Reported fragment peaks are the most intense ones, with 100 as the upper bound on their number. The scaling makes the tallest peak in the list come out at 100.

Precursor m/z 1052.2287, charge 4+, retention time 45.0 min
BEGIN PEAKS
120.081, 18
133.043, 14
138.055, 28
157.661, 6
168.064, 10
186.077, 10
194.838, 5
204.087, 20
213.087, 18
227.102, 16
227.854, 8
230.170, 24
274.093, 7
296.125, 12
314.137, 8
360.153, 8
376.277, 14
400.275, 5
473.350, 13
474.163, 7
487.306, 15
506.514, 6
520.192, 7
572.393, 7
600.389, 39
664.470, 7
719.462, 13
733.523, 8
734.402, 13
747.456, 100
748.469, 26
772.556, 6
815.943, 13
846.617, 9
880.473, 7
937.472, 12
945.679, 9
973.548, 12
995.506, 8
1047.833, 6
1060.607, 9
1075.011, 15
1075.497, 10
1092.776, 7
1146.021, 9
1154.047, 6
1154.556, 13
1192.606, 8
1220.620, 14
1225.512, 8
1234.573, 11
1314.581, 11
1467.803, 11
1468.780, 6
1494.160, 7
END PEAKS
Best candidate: (+229.16)-GLSLFPESC(+57.02)PDFC(+57.02)C(+57.02)GTC(+57.02)DDQYC(+57.02)C(+57.02)SDVLK(+229.16)K(+229.16) (prob. 0.99)
Mods: a TMT 6/10/11-plex tag on the N-terminus, carbamidomethylation on C9, carbamidomethylation on C13, carbamidomethylation on C14, carbamidomethylation on C17, carbamidomethylation on C22, carbamidomethylation on C23, a TMT 6/10/11-plex tag on K28 and a TMT 6/10/11-plex tag on K29; Formula: C169[13C]12H280N41[15N]3O58S6; Error: -2.2 ppm; Matched intensity: 66%; Backbone bonds with an ion: 16 of 28; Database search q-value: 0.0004; From protein: Protein shisa-5 (SHISA5, Q8N114); Protein's organism: Homo sapiens; Neutral mass: 4204.886 Da; Stretches of unproven order: G1-L2, P6-E7, P10-C14, G15-T16, C17-D18, D19-Q20, C22-D25
Marked peaks:
m/z 376.277: y1
m/z 733.523: y2
m/z 846.617: y3
m/z 945.679: y4
m/z 473.350: y4²⁺
m/z 1467.803: y8
m/z 734.402: y8²⁺
m/z 815.943: y9²⁺
m/z 937.472: y11²⁺
m/z 1075.011: y13²⁺
m/z 1154.047: y15²⁺
m/z 400.275: b2
m/z 487.306: b3
m/z 600.389: b4
m/z 747.456: b5
m/z 973.548: b7
m/z 1060.607: b8
m/z 1220.620: b9
m/z 572.393: a4
m/z 719.462: a5
m/z 213.087: internal PD
m/z 227.102: internal PE
m/z 296.125: internal PES-H2O
m/z 314.137: internal PES
m/z 360.153: internal PDF
m/z 474.163: internal PESC(+57.02)
m/z 120.081: imm. F
m/z 133.043: imm. C(cam)
m/z 230.170: whole tag
m/z 1154.556: y15²⁺ M+1

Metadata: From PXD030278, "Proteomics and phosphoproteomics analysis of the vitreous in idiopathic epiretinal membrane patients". Sample species: Homo sapiens. Conditions of this sample: material: vitreous humor. Peptides were produced with trypsin as the protease. Mass spectrometer: Orbitrap Exploris 480. Fragmentation method: HCD.